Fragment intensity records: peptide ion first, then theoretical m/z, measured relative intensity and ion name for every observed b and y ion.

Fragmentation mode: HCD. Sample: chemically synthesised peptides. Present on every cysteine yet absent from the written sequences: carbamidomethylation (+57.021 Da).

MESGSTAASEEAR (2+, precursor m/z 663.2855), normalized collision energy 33
pic 175.119 / 9.8 y1;
pic 246.156 / 14.5 y2;
pic 261.090 / 56.7 b2;
pic 348.122 / 12.8 b3;
pic 375.199 / 8.6 y3;
pic 405.144 / 3.1 b4;
pic 492.176 / 1.6 b5;
pic 504.241 / 8.8 y4;
pic 533.244 / 1.4 y11(2+);
pic 591.273 / 37.6 y5;
pic 597.765 / 1.6 y12(2+);
pic 662.310 / 61.3 y6;
pic 664.261 / 1.1 b7;
pic 733.348 / 49.3 y7;
pic 834.395 / 45.0 y8;
pic 921.427 / 24.3 y9;
pic 978.449 / 36.7 y10;
pic 1065.481 / 100.0 y11;
pic 1194.523 / 14.1 y12

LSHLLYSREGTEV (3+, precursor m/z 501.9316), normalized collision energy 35
pic 118.086 / 72.5 y1;
pic 201.123 / 4.5 b2;
pic 338.182 / 100.0 b3;
pic 389.190 / 5.5 y7(2+);
pic 451.266 / 42.2 b4;
pic 485.777 / 2.4 b8(2+);
pic 564.350 / 12.1 b5;
pic 578.809 / 9.2 b10(2+);
pic 629.333 / 4.8 b11(2+);
pic 690.342 / 3.0 y6;
pic 693.854 / 2.2 b12(2+);
pic 727.414 / 2.3 b6;
pic 777.374 / 8.3 y7;
pic 940.437 / 3.0 y8;
pic 1156.611 / 2.8 b10

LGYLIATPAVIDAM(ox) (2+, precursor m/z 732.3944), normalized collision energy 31
pic 166.053 / 100.0 y1;
pic 171.113 / 2.7 b2;
pic 237.090 / 62.3 y2;
pic 334.176 / 70.9 b3;
pic 352.117 / 32.4 y3;
pic 447.260 / 49.1 b4;
pic 465.201 / 37.6 y4;
pic 560.344 / 15.0 b5;
pic 564.270 / 7.4 y5;
pic 631.381 / 9.8 b6;
pic 635.307 / 1.3 y6;
pic 732.360 / 74.6 y7;
pic 833.407 / 9.9 y8;
pic 900.519 / 5.8 b9;
pic 904.444 / 4.1 y9;
pic 999.587 / 8.4 b10;
pic 1017.529 / 1.7 y10;
pic 1112.671 / 1.6 b11;
pic 1227.698 / 2.0 b12

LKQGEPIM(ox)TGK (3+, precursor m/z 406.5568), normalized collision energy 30
pic 147.113 / 57.7 y1;
pic 204.134 / 37.0 y2;
pic 242.186 / 16.6 b2;
pic 278.658 / 4.9 b5(2+);
pic 305.182 / 42.4 y3;
pic 327.184 / 21.3 b6(2+);
pic 331.681 / 79.7 y6(2+);
pic 370.245 / 14.9 b3;
pic 427.266 / 4.0 b4;
pic 452.217 / 100.0 y4;
pic 552.790 / 18.3 y10(2+);
pic 556.309 / 23.2 b5;
pic 565.301 / 40.6 y5;
pic 653.362 / 13.3 b6;
pic 662.354 / 65.8 y6

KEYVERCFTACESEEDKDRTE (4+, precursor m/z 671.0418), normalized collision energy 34
pic 148.060 / 77.6 y1;
pic 249.108 / 12.6 y2;
pic 258.145 / 29.8 b2;
pic 324.669 / 45.0 y5(2+);
pic 382.183 / 55.4 y6(2+);
pic 403.214 / 3.9 b6(2+);
pic 405.209 / 70.5 y3;
pic 421.208 / 8.2 b3;
pic 446.704 / 26.3 y7(2+);
pic 483.229 / 7.7 b7(2+);
pic 511.225 / 17.3 y8(2+);
pic 520.236 / 100.0 y4;
pic 525.231 / 5.0 b12(3+);
pic 554.741 / 70.5 y9(2+);
pic 556.763 / 9.7 b8(2+);
pic 607.287 / 20.9 b9(2+);
pic 619.263 / 19.3 y10(2+);
pic 642.806 / 47.7 b10(2+);
pic 648.331 / 83.3 y5;
pic 678.612 / 10.8 b16(3+);
pic 699.278 / 32.2 y11(2+);
pic 721.297 / 8.9 y17(3+);
pic 721.310 / 8.9 b17(3+);
pic 722.821 / 19.6 b11(2+);
pic 734.796 / 21.0 y12(2+);
pic 754.320 / 23.3 y18(3+);
pic 763.358 / 95.2 y6;
pic 785.320 / 11.3 y13(2+);
pic 787.342 / 24.7 b12(2+);
pic 808.674 / 94.7 y19(3+);
pic 830.858 / 10.4 b13(2+);
pic 851.688 / 80.8 y20(3+);
pic 892.401 / 82.5 y7;
pic 1021.443 / 35.0 y8;
pic 1108.475 / 46.5 y9;
pic 1130.976 / 8.1 y18(2+);
pic 1213.567 / 6.0 b9;
pic 1237.518 / 14.0 y10

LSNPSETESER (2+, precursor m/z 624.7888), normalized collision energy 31
pic 175.119 / 12.6 y1;
pic 201.123 / 19.8 b2;
pic 315.166 / 12.5 b3;
pic 391.194 / 10.4 y3;
pic 412.219 / 5.1 b4;
pic 467.709 / 80.1 y8(2+);
pic 499.251 / 10.4 b5;
pic 520.236 / 9.1 y4;
pic 524.731 / 28.4 y9(2+);
pic 621.284 / 28.6 y5;
pic 750.326 / 17.3 y6;
pic 837.358 / 29.7 y7;
pic 934.411 / 100.0 y8;
pic 1048.454 / 16.4 y9;
pic 1135.486 / 13.6 y10

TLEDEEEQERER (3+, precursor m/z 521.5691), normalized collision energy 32
pic 175.119 / 5.3 y1;
pic 215.139 / 9.3 b2;
pic 230.635 / 0.4 y3(2+);
pic 304.162 / 1.5 y2;
pic 344.182 / 0.3 b3;
pic 359.186 / 2.7 y5(2+);
pic 423.707 / 4.3 y6(2+);
pic 460.263 / 2.0 y3;
pic 488.228 / 7.5 y7(2+);
pic 552.749 / 18.9 y8(2+);
pic 610.263 / 27.2 y9(2+);
pic 674.784 / 100.0 y10(2+);
pic 717.364 / 0.4 y5;
pic 731.326 / 13.6 y11(2+)

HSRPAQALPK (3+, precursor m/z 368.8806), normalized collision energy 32
pic 147.113 / 33.7 y1;
pic 244.166 / 38.9 y2;
pic 339.178 / 90.2 b6(2+);
pic 374.696 / 100.0 b7(2+);
pic 431.238 / 10.7 b8(2+);
pic 549.289 / 6.2 b5;
pic 677.348 / 17.5 b6;
pic 748.385 / 39.2 b7;
pic 861.469 / 7.3 b8

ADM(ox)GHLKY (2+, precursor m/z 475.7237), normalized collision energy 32
pic 182.081 / 100.0 y1;
pic 187.071 / 47.6 b2;
pic 280.663 / 4.4 y4(2+);
pic 309.174 / 6.8 y5(2+);
pic 310.176 / 66.5 y2;
pic 334.107 / 8.2 b3;
pic 382.692 / 32.9 y6(2+);
pic 385.187 / 11.0 b7(2+);
pic 423.260 / 18.4 y3;
pic 440.205 / 37.8 y7(2+);
pic 528.187 / 36.0 b5;
pic 560.319 / 15.5 y4;
pic 617.341 / 47.2 y5;
pic 641.271 / 24.5 b6;
pic 764.376 / 29.2 y6;
pic 769.366 / 13.4 b7;
pic 879.403 / 18.4 y7

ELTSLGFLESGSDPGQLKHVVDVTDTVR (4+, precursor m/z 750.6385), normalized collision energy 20
pic 175.119 / 0.5 y1;
pic 243.134 / 9.5 b2;
pic 344.182 / 3.2 b3;
pic 375.235 / 1.1 y3;
pic 431.214 / 1.6 b4;
pic 490.262 / 1.4 y4;
pic 544.298 / 2.8 b5;
pic 555.309 / 9.9 y15(3+);
pic 570.804 / 0.7 y10(2+);
pic 591.310 / 1.3 y5;
pic 593.651 / 0.6 y16(3+);
pic 601.319 / 1.5 b6;
pic 622.662 / 0.9 y17(3+);
pic 634.852 / 0.9 y11(2+);
pic 641.669 / 3.8 y18(3+);
pic 670.680 / 7.7 y19(3+);
pic 691.394 / 1.4 y12(2+);
pic 699.360 / 0.5 b20(3+);
pic 713.694 / 12.0 y20(3+);
pic 732.383 / 1.3 b21(3+);
pic 748.388 / 2.5 b7;
pic 751.389 / 100.0 y21(3+);
pic 755.423 / 0.6 y13(2+);
pic 800.412 / 13.1 y22(3+);
pic 805.405 / 2.9 y7;
pic 819.419 / 78.1 y23(3+);
pic 832.460 / 23.4 y15(2+);
pic 857.113 / 13.6 y24(3+);
pic 861.472 / 0.6 b8;
pic 886.124 / 12.6 y25(3+);
pic 889.973 / 1.9 y16(2+);
pic 904.473 / 3.4 y8;
pic 919.807 / 22.0 y26(3+);
pic 933.489 / 2.5 y17(2+);
pic 957.501 / 0.6 y27(3+);
pic 962.000 / 5.5 y18(2+);
pic 990.514 / 0.9 b9;
pic 1003.542 / 1.1 y9;
pic 1005.516 / 8.7 y19(2+);
pic 1070.037 / 4.7 y20(2+);
pic 1126.579 / 1.8 y21(2+);
pic 1140.601 / 0.5 y10;
pic 1200.114 / 0.4 y22(2+);
pic 1228.624 / 0.6 y23(2+)

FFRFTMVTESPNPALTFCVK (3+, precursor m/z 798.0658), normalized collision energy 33
pic 147.113 / 55.2 y1;
pic 406.212 / 12.1 y3;
pic 465.239 / 9.7 b7(2+);
pic 468.255 / 26.0 y8(2+);
pic 553.280 / 12.7 y4;
pic 654.328 / 28.7 y5;
pic 767.412 / 30.0 y6;
pic 830.402 / 33.2 b6;
pic 838.449 / 29.3 y7;
pic 929.470 / 39.8 b7;
pic 935.502 / 100.0 y8;
pic 1030.518 / 26.5 b8;
pic 1049.527 / 10.4 y18(2+);
pic 1049.545 / 10.4 y9;
pic 1146.598 / 29.7 y10;
pic 1159.560 / 33.5 b9;
pic 1246.593 / 36.7 b10

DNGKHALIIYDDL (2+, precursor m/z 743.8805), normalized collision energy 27
pic 132.102 / 28.8 y1;
pic 230.077 / 8.0 b2;
pic 247.129 / 51.8 y2;
pic 362.156 / 22.2 y3;
pic 368.690 / 10.2 b7(2+);
pic 415.194 / 4.1 b4;
pic 425.233 / 39.1 b8(2+);
pic 481.775 / 30.0 b9(2+);
pic 525.219 / 57.2 y4;
pic 552.253 / 5.1 b5;
pic 563.306 / 28.0 b10(2+);
pic 620.820 / 75.7 b11(2+);
pic 623.290 / 14.8 b6;
pic 629.346 / 4.8 y11(2+);
pic 638.303 / 28.4 y5;
pic 678.333 / 98.2 b12(2+);
pic 686.367 / 14.5 y12(2+);
pic 736.374 / 48.4 b7;
pic 751.387 / 11.2 y6;
pic 849.458 / 100.0 b8;
pic 962.542 / 94.0 b9;
pic 1125.605 / 22.2 b10;
pic 1240.632 / 12.4 b11;
pic 1355.659 / 11.7 b12

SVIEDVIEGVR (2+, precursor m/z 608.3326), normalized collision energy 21
pic 175.119 / 13.7 y1;
pic 187.108 / 48.0 b2;
pic 274.187 / 2.7 y2;
pic 300.192 / 28.4 b3;
pic 331.209 / 20.9 y3;
pic 429.234 / 15.0 b4;
pic 458.740 / 0.9 y8(2+);
pic 460.251 / 23.0 y4;
pic 515.282 / 100.0 y9(2+);
pic 544.261 / 9.0 b5;
pic 564.817 / 1.6 y10(2+);
pic 573.336 / 35.4 y5;
pic 643.330 / 13.6 b6;
pic 672.404 / 13.6 y6;
pic 756.414 / 5.9 b7;
pic 787.431 / 45.2 y7;
pic 885.456 / 5.6 b8;
pic 916.473 / 64.2 y8;
pic 942.478 / 2.3 b9;
pic 1029.557 / 57.5 y9;
pic 1041.546 / 5.0 b10

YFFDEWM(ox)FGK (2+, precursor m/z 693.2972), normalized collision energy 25
pic 147.113 / 1.7 y1;
pic 204.134 / 5.7 y2;
pic 311.139 / 44.2 b2;
pic 351.203 / 6.7 y3;
pic 458.207 / 4.2 b3;
pic 498.238 / 5.8 y4;
pic 538.231 / 11.2 y8(2+);
pic 573.234 / 3.6 b4;
pic 611.766 / 7.6 y9(2+);
pic 684.317 / 16.2 y5;
pic 702.277 / 1.7 b5;
pic 813.360 / 14.6 y6;
pic 888.356 / 1.5 b6;
pic 928.387 / 34.5 y7;
pic 1075.455 / 100.0 y8;
pic 1182.460 / 1.1 b8;
pic 1222.524 / 11.7 y9